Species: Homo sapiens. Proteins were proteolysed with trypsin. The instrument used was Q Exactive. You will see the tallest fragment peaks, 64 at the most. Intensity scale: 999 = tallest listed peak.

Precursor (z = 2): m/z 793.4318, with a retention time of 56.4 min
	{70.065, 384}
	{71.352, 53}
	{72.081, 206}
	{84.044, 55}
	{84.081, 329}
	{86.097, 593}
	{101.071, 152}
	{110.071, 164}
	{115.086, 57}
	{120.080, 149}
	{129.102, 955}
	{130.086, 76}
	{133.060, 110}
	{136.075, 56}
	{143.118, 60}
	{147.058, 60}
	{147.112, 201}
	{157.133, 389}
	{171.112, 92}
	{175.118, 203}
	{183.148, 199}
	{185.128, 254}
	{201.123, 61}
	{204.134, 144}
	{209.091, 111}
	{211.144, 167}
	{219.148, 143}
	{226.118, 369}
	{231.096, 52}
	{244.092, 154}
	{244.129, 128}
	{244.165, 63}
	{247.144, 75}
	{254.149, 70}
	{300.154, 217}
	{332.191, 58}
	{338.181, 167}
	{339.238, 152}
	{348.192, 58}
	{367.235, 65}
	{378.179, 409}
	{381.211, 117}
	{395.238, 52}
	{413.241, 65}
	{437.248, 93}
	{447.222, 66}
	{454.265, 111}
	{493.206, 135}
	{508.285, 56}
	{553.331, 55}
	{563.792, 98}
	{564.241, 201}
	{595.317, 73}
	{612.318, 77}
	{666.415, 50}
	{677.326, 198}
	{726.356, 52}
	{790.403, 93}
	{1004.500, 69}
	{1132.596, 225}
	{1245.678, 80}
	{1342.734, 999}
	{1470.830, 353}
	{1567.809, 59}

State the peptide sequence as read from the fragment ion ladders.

Precursor m/z = 793.4318, charge = 2+, neutral mass = 1584.849 Da.

y ladder, read from the C-terminal end, beginning with water plus a proton (19.018):
y1 147.112: +128.094 = K
y2 204.134: +57.022 = G
y3 378.179: +174.045 = C(+71.04)
y4 493.206: +115.027 = D
y5 564.241: +71.035 = A
y6 677.326: +113.085 = L/I
y7 790.403: +113.077 = L/I
y9 1004.500: +214.097 = a gap that fits D + V (order open)
y10 1132.596: +128.096 = K
y11 1245.678: +113.082 = L/I
y12 1342.734: +97.056 = P
y13 1470.830: +128.096 = K
Remaining mass between the last y ion and MH+: 115.03 = D

Here is the b series, read from the N-terminus and starting from a proton (1.007):
b2 244.129: +243.122 = a gap that fits D + K, or R + S (order open)
b4 454.265: +210.136 = a gap that fits L/I + P (order open)

Sequence with mass gaps: DKPLK[214.097]LLADC[Propionamide]GK. Leu and Ile weigh the same, so both are written L.

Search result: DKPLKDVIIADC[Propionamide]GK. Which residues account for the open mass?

The gap of 214.097 is DV, calculated 214.095.
The whole peptide comes to 1584.855 Da, against 1584.849 measured.

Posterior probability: 0.99
Assignments: 70.065: Imm-P; 72.081: Imm-V; 84.081: Imm-K-NH3; 86.097: Imm-L/I; 129.102: y1-H2O; 130.086: y1-NH3; 147.112: y1; 183.148: internal PL-CO; 204.134: y2; 211.144: internal PL; 226.118: b2-H2O; 244.129: b2; 339.238: internal KPL; 378.179: y3; 413.241: internal IIAD; 454.265: b4; 493.206: y4; 553.331: internal PLKDV; 564.241: y5; 666.415: internal PLKDVI; 677.326: y6; 790.403: y7; 1004.500: y9; 1132.596: y10; 1245.678: y11; 1342.734: y12; 1470.830: y13
Probable second peptide in the scan: ALDQSDNDMSAVYR (2+, m/z 792.85): 175.118: y1; 185.128: b2; 300.154: b3; 338.181: y2; 437.248: y3; 508.285: y4; 595.317: y5; 726.356: y6